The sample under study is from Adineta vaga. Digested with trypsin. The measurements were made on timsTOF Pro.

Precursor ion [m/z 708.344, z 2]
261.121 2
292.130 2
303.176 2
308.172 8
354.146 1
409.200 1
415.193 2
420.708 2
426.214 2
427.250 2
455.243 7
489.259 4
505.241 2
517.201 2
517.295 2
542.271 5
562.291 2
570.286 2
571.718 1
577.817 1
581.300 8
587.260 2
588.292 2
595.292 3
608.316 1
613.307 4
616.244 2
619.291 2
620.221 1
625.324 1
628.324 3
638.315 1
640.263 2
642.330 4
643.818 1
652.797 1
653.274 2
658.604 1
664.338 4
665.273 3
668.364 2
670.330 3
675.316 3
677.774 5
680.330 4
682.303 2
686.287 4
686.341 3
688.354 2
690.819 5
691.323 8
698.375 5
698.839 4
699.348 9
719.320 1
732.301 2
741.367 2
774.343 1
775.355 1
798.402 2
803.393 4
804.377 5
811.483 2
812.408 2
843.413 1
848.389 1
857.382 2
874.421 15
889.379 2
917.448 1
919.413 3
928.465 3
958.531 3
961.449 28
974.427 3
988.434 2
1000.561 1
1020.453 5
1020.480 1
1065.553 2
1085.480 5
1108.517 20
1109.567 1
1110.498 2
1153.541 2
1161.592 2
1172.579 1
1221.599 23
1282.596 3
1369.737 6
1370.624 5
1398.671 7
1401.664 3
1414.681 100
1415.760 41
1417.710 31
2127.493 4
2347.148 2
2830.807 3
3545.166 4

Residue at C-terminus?
Arginine, R.

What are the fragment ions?
489.259 y3 +QWR, 675.316 y5 +AD, 803.393 y6 +Q, 874.421 y7 +A, 961.449 y8 +S, 1108.517 y9 +F, 1221.599 y10 +L, 308.172 b3 +GHL, 455.243 b4 +F, 542.271 b5 +S, 613.307 b6 +A, 741.367 b7 +Q, 812.408 b8 +A, 587.260 y4-NH3, 857.382 y7-NH3, 595.292 b6-H2O, 699.348 precursor-H2O++

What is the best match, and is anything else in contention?
* GHLFSAQADQWR - almost certain

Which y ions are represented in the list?
y3, y5, y6, y7, y8, y9 and y10.

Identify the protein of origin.
Cytochrome P450 (JYZ213_LOCUS35922, A0A815ILW3, Adineta steineri), residues 164 to 175; the same sequence is also encoded elsewhere (other genes: 7).

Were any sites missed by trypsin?
No, none.